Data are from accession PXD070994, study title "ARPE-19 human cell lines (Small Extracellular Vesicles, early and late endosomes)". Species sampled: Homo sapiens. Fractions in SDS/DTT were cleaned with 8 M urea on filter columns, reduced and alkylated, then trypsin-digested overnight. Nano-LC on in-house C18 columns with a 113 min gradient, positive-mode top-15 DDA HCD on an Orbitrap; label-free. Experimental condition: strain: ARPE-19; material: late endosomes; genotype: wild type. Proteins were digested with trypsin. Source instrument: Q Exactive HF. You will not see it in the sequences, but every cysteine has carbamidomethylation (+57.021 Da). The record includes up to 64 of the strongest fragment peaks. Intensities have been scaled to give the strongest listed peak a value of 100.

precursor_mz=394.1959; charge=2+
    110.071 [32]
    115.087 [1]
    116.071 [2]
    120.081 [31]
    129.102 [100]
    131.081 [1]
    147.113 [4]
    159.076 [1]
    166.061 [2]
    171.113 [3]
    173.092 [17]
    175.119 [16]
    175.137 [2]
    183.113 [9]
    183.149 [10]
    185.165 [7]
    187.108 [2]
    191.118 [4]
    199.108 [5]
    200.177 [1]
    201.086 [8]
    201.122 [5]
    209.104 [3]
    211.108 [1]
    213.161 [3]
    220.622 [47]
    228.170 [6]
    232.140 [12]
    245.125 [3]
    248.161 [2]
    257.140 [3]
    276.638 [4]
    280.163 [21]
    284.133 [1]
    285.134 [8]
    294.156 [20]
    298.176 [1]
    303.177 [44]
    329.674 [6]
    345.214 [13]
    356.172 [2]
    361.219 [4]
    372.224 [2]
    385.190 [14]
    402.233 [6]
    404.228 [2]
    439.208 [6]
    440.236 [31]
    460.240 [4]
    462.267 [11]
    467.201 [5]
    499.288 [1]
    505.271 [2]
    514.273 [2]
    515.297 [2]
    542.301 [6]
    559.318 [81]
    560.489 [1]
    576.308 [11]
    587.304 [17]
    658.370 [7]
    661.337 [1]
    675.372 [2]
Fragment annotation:
- 175.119: y1
- 232.140: y2
- 303.177: y3
- 440.236: y4
- 220.622: y4(2+)
- 587.304: y5
- 294.156: y5(2+)
- 329.674: y6(2+)
- 201.086: b2
- 467.201: b4-H2O
- 173.092: a2
- 385.190: prec-H2O(2+)
- 209.104: internal-HA
- 257.140: internal-FH-CO
- 285.134: internal-FH
- 356.172: internal-AFH
- 110.071: immonium H
- 120.081: immonium F
Putative peptide: EAFHAGR [firm, 99%]
Mods: none
Monoisotopic mass: 786.3773 Da
Precursor mass error: -0.0 ppm
Share of listed intensity explained: 46%
Bonds covered: 6 of 6
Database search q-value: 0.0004
Protein: Aldehyde dehydrogenase family 3 member B1 (ALDH3B1, P43353)
Location: 13-19
Neutral mass: 786.377 Da
Order not shown by the fragments: none